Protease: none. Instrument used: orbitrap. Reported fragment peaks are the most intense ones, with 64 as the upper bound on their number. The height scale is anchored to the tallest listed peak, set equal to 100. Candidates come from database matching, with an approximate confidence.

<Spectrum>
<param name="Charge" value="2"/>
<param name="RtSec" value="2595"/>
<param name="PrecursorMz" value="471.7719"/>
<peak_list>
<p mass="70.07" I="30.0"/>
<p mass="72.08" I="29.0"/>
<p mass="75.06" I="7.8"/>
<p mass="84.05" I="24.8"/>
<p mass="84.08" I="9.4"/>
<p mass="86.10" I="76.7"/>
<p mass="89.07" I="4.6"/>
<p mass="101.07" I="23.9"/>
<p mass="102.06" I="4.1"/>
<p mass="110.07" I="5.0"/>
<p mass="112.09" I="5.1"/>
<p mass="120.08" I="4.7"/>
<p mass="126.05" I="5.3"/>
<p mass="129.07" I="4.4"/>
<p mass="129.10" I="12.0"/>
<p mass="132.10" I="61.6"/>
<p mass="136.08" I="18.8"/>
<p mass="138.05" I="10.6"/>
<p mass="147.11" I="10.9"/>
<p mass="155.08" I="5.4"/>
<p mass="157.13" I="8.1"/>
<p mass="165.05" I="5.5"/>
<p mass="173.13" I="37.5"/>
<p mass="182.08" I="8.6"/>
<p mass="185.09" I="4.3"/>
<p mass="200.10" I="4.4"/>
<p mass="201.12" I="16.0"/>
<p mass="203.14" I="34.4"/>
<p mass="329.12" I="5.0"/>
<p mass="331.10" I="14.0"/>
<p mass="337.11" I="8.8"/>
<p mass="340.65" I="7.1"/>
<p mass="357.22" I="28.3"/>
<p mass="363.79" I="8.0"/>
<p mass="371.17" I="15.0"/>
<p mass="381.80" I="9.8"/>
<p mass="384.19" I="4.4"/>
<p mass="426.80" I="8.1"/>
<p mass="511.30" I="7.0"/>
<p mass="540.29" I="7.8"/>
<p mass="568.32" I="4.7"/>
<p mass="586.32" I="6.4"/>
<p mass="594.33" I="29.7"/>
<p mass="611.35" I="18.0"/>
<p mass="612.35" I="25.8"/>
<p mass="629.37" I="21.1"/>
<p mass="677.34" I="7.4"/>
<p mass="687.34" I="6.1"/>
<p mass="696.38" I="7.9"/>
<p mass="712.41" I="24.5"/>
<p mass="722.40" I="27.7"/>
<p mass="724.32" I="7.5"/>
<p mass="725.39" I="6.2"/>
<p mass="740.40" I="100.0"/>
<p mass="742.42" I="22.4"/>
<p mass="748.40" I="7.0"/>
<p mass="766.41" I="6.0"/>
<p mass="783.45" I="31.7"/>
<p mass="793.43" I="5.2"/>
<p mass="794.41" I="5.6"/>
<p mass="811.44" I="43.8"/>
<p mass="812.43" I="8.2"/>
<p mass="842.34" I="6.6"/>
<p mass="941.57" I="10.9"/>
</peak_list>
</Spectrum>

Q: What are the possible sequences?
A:
1) TVRPGTQAL [99%]

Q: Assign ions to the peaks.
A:
mz,ion
70.07,Imm-P
72.08,Imm-V
84.05,Imm-Q-NH3
86.10,Imm-L/I
101.07,Imm-Q
112.09,Imm-R-NH3
132.10,y1
155.08,PG internal
173.13,a2
200.10,QA internal
201.12,b2
203.14,y2
357.22,b3
384.19,PGTQ internal
511.30,b5
586.32,y6
594.33,b6-H2O
612.35,b6
712.41,a7
722.40,b7-H2O
725.39,y7-NH3
740.40,b7
742.42,y7
783.45,a8
793.43,b8-H2O
794.41,b8-NH3
811.44,b8

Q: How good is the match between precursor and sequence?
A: The error is -0.2 ppm relative to the theoretical m/z of 471.7720.

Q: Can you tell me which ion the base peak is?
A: The ion observed at m/z 740.40 is b7. It represents the first 7 residues (TVRPGTQ), charge 1+.